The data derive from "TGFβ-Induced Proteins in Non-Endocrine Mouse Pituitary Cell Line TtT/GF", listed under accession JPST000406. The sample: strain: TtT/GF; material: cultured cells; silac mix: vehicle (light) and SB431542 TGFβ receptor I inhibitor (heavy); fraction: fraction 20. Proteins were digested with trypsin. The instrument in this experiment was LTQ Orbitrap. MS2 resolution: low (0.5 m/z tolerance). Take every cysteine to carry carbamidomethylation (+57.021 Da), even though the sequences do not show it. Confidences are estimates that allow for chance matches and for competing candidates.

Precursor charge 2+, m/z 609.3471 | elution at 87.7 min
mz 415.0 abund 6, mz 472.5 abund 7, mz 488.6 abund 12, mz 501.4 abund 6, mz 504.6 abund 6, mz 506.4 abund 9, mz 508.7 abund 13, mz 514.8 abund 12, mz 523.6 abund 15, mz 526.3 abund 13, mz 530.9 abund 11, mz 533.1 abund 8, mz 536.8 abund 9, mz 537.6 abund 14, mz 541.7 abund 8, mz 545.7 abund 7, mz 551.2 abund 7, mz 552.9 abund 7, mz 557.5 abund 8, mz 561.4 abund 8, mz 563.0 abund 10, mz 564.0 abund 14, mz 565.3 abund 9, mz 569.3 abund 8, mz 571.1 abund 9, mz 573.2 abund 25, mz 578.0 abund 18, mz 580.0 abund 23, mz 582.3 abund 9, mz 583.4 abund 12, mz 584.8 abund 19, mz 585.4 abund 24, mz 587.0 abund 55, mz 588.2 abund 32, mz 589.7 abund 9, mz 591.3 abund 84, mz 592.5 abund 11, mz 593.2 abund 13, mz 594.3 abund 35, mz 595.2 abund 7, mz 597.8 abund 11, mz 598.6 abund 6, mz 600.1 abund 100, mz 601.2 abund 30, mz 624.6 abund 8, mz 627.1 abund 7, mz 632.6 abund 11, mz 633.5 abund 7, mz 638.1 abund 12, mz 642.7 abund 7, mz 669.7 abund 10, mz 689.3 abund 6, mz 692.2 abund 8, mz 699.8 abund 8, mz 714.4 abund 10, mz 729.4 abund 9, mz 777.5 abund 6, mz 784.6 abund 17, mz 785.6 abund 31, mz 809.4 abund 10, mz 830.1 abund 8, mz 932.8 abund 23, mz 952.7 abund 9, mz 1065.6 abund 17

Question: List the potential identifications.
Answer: GDLFASTFLIK(+6.02)
Confidence in the match: 99%

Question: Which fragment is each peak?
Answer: 523.6 [y9++], 526.3 [y4], 591.3 [b6], 600.1 [prec-H2O++], 692.2 [b7], 714.4 [y6], 785.6 [y7], 932.8 [y8], 952.7 [b9], 1065.6 [b10]

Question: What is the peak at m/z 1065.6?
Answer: The m/z 1065.6 peak is b10, meaning the first 10 residues (GDLFASTFLI), charge 1+.

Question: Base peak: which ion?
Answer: For m/z 600.1, the assignment is prec-H2O++: the whole peptide after loss of water.